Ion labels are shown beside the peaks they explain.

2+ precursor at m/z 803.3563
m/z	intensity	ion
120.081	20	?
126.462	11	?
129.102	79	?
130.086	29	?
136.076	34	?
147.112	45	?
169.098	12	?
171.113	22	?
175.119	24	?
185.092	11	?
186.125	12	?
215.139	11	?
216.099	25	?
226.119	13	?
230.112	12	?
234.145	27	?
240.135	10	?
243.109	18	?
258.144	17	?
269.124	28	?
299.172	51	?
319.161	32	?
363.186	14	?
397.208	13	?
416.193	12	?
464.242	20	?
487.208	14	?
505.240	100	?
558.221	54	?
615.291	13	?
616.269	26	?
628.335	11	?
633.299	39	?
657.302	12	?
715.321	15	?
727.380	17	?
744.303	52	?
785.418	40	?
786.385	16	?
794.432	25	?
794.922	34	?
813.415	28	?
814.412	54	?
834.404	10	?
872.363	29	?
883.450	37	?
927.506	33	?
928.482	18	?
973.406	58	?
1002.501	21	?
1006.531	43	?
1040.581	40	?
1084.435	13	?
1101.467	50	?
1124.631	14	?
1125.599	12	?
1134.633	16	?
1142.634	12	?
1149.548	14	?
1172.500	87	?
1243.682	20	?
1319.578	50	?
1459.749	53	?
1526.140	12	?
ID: unassigned
Observed mass: 1604.698 Da

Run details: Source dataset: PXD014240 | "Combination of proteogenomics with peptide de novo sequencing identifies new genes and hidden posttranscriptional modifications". The sample material stems from Sordaria macrospora. The sample: strain: R19027 (wild type); genotype: wild type; genome: PRJNA391581; material: mycelium; time: 7 days; medium: BMM liquid medium; method: trypsin digestion, pH 8. Digestion was done with trypsin.